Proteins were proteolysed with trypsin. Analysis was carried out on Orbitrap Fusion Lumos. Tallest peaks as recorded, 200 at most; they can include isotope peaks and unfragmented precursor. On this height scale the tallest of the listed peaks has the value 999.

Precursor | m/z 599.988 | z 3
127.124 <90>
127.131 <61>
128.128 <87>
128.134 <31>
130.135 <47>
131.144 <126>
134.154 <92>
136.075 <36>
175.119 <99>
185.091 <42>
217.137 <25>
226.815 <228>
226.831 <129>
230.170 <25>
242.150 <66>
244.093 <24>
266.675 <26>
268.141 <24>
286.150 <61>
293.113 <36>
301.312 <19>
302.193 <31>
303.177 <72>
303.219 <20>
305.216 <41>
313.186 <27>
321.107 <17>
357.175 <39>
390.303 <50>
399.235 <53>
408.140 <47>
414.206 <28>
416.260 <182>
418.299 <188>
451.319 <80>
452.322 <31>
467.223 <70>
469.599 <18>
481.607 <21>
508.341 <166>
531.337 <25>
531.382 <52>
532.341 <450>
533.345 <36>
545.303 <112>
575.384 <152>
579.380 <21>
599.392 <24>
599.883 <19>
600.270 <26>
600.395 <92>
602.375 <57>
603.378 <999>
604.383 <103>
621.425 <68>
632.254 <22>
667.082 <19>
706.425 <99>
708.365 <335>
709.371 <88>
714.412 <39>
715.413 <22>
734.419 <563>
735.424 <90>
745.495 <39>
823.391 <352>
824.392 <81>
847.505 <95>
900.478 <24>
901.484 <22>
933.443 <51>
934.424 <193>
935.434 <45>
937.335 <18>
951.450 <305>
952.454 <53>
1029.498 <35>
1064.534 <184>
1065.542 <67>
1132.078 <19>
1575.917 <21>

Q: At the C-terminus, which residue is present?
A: R, that is, arginine.

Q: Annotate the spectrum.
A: y1 (175.119), y2 (303.177), y3 (416.260), y4 (545.303), y5 (708.365), y6 (823.391), y7 (951.450), y8 (1064.534), b1 (418.299), b2 (532.341), b3 (603.378), b4 (734.419), b5 (847.505), y2-NH3 (286.150), y3-NH3 (399.235), y7-H2O (933.443), y7-NH3 (934.424), y7-H2O++ (467.223), a1 (390.303), a3 (575.384), a4 (706.425), int(LQ) (242.150), int(QD) (244.093), int(YE) (293.113), int(LQD) (357.175), int(DYE) (408.140), immonium Y (136.075), whole tag (305.216), reporter ion (127.124), reporter ion (127.131), reporter ion (128.128), reporter ion (128.134), reporter ion (130.135), reporter ion (131.144), reporter ion (134.154), b2 iso1 (533.345), b3 iso1 (604.383), y5 iso1 (709.371), b4 iso1 (735.424), y6 iso1 (824.392), y7-NH3 iso1 (935.434), y7 iso1 (952.454), y8 iso1 (1065.542)

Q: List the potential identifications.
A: [+304.2071]-INAMLQDYELQR
Chance of being right: 99%

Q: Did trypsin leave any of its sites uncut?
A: It has none.

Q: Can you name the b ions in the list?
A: b1, b2, b3, b4 and b5.

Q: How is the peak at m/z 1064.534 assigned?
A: The peak at m/z 1064.534 is assigned to y8, which represents the last 8 residues (LQDYELQR), charge 1+.

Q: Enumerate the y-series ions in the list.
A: y1, y2, y3, y4, y5, y6, y7 and y8.